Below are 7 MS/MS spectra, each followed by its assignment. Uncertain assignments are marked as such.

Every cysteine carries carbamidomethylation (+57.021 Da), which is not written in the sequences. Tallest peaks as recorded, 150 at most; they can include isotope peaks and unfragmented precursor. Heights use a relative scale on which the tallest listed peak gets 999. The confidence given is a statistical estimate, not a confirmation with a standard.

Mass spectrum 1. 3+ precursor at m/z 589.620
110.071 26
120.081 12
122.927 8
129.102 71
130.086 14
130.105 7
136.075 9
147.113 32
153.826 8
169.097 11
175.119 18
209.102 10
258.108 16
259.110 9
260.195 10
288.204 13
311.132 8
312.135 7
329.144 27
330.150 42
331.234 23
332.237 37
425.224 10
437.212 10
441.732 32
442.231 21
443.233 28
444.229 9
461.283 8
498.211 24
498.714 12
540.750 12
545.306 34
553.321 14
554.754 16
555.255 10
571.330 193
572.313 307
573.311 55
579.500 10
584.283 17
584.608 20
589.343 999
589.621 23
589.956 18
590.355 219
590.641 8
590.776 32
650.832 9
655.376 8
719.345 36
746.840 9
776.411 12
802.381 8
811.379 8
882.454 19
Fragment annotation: -
Peptide call: no reliable match

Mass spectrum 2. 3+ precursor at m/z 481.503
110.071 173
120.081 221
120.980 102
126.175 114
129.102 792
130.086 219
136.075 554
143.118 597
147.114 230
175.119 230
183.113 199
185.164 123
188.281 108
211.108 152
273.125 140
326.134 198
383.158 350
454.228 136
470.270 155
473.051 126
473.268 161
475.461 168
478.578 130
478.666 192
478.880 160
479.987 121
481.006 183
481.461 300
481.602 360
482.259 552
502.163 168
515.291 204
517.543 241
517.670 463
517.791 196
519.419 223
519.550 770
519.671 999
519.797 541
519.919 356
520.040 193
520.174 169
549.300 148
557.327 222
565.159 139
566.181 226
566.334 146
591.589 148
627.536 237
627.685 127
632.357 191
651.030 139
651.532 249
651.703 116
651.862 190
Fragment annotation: -
Peptide call: unidentified

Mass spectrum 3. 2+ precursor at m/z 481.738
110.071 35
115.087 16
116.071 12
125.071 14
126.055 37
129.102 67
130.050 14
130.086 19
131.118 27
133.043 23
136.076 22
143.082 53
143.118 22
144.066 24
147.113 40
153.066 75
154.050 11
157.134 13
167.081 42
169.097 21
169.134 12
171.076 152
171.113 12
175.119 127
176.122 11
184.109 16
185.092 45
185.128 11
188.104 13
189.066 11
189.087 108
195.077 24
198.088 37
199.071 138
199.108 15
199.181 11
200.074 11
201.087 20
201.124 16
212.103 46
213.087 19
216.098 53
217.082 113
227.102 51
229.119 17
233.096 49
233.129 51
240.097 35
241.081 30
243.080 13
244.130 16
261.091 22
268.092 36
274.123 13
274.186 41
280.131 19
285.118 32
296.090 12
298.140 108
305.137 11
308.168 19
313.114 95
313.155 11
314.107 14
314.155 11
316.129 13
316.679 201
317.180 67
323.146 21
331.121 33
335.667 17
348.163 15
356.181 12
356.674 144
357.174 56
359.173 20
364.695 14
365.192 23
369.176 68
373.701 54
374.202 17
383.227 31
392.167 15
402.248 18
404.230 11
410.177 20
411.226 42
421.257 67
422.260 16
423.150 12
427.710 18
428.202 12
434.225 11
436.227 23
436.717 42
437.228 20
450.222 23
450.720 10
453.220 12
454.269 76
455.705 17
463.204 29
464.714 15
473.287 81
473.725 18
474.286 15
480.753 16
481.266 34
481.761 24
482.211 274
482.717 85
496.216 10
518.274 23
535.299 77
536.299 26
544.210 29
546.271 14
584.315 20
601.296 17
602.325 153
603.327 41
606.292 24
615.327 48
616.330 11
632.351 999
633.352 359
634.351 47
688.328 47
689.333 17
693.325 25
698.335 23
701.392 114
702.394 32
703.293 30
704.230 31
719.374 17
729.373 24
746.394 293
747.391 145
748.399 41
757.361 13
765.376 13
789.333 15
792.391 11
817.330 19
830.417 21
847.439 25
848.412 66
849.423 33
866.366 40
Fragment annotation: -
Peptide call: no confident match

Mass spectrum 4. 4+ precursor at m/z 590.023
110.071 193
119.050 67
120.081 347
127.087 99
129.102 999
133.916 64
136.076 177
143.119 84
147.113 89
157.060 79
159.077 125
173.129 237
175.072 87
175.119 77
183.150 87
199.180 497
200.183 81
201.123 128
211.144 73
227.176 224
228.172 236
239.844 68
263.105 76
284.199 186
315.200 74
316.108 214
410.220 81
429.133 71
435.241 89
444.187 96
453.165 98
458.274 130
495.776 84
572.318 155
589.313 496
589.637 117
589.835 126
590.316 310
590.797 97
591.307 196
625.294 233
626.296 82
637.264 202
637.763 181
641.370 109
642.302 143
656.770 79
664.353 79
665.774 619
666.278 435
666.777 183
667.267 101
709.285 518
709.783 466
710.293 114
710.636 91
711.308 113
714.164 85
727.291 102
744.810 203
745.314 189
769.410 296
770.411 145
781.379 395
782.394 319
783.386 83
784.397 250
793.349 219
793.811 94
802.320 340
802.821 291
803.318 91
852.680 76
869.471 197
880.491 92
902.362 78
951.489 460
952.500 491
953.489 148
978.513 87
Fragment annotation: -
Peptide call: unassigned

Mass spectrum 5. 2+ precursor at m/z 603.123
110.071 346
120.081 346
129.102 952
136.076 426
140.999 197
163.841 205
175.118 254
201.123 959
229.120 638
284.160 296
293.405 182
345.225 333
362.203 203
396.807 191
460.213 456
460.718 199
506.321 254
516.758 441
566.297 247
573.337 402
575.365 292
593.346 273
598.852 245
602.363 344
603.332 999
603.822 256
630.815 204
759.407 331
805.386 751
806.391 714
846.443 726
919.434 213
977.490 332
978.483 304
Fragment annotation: -
Peptide call: none found

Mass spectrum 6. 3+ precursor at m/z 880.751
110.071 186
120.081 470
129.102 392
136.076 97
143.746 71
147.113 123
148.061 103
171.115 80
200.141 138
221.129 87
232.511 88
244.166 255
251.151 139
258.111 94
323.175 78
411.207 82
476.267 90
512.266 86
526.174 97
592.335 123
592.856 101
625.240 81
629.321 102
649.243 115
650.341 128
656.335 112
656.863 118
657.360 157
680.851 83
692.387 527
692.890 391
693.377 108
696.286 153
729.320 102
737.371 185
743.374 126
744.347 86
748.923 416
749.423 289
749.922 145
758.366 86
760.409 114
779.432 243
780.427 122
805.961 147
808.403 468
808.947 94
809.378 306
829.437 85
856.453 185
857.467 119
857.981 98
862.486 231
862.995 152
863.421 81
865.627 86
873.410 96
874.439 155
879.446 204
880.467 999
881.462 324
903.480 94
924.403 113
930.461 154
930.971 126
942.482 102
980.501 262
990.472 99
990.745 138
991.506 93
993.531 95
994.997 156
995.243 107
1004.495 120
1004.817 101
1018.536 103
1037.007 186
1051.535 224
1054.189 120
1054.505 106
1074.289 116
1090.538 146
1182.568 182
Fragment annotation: -
Peptide call: no peptide assigned

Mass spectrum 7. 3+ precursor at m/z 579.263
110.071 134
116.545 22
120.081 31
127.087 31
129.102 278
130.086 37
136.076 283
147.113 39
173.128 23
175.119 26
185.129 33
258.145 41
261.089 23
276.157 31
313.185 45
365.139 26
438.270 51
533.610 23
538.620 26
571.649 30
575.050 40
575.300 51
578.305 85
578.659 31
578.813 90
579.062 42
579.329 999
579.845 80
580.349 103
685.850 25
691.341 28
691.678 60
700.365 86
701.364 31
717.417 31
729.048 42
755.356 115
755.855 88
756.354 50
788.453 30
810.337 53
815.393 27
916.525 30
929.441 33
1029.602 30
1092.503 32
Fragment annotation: -
Peptide call: no confident match

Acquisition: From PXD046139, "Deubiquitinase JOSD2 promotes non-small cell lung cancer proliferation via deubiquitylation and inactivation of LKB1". The sample was taken from Homo sapiens. enzyme=trypsin. Peptides were fragmented with HCD and the spectra were recorded on Q Exactive Plus.